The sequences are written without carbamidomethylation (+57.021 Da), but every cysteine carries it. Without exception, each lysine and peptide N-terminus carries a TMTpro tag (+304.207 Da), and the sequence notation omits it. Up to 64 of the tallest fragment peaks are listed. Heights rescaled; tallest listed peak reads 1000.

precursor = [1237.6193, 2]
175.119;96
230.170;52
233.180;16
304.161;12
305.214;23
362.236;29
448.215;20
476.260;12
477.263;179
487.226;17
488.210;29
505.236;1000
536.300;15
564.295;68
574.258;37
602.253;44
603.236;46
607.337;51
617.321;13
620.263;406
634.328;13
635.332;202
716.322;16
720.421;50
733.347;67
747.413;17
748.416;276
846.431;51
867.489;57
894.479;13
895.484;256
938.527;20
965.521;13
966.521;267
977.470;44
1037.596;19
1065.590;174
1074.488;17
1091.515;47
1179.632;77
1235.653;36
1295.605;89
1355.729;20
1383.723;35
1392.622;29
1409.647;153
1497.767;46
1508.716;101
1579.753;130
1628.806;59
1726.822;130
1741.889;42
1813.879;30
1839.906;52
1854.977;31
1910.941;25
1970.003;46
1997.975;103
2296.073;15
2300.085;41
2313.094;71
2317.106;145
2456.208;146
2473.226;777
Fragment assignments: y1 (175.119) | y2 (304.161) | y4 (448.215) | y5 (505.236) | y6 (620.263) | y7 (733.347) | y8 (846.431) | y9 (977.470) | y10 (1091.515) | y12 (1295.605) | y13 (1409.647) | y14 (1508.716) | y15 (1579.753) | y16 (1726.822) | y17 (1839.906) | y18 (1910.941) | y19 (1997.975) | b1 (362.236) | b2 (477.263) | b3 (564.295) | b4 (635.332) | b5 (748.416) | b6 (895.484) | b7 (966.521) | b8 (1065.590) | b9 (1179.632) | b11 (1383.723) | b12 (1497.767) | b13 (1628.806) | b14 (1741.889) | b15 (1854.977) | b16 (1970.003) | y5-H2O (487.226) | y5-NH3 (488.210) | y6-H2O (602.253) | y6-NH3 (603.236) | y7-NH3 (716.322) | y10-NH3 (1074.488) | y13-NH3 (1392.622) | b4-H2O (617.321) | a3 (536.300) | a4 (607.337) | a5 (720.421) | a6 (867.489) | a7 (938.527) | a8 (1037.596) | a11 (1355.729) | whole tag (305.214)
Interpretation: GDSALFAVNGFNMLIN(deam)GGSER
Confidence: near certain, 99%
Share of listed intensity explained: 77%
Bonds covered: 18 of 20
Source protein: Microtubule-associated protein 1B (Map1b, P15205)
Organism: Rattus norvegicus

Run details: organism=Rattus norvegicus. Young adult (8 weeks) and aged (70 weeks) rats received ethanol or water by gavage every other day ten times, then were tested for spatial memory and behavioral flexibility. Hippocampal proteomes and phosphoproteomes were compared between ethanol- and water-treated rats within each age group using TMTpro multiplexing, with one plex per age group fractionated into many runs. Sample details: material: hippocampus; time: young adult (8 weeks old at start); tmt mix: ethanol gavage and water gavage rats; fraction: 6. Peptides were generated by digestion with trypsin. The spectra were recorded on Q Exactive HF.